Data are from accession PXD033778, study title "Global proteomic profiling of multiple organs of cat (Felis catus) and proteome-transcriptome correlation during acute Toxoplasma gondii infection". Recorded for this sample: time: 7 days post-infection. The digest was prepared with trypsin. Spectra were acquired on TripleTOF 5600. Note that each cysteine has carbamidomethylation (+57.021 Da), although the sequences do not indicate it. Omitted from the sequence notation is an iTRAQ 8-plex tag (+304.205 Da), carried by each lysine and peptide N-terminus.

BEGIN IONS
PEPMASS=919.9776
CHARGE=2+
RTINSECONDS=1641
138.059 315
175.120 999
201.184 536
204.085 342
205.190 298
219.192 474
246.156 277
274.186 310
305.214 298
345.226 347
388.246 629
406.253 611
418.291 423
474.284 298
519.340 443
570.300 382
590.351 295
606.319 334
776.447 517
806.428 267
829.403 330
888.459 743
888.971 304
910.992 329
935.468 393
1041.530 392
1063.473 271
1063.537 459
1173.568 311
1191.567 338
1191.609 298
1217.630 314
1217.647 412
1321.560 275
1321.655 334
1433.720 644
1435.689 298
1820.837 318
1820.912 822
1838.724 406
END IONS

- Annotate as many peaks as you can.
  175.120 is y1 | 246.156 is y2 | 345.226 is y3 | 806.428 is y7 | 935.468 is y8 | 1063.537 is y9 | 1191.567 is y10 | 1433.720 is y12 | 406.253 is b1 | 519.340 is b2 | 776.447 is b4 | 1173.568 is y10-H2O | 910.992 is precursor-H2O(2+) | 305.214 is whole tag

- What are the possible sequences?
  1. TLEQQENFAEVAR (prob. 0.99)

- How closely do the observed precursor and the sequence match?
  The computed m/z is 919.9811; the error is therefore -3.8 ppm.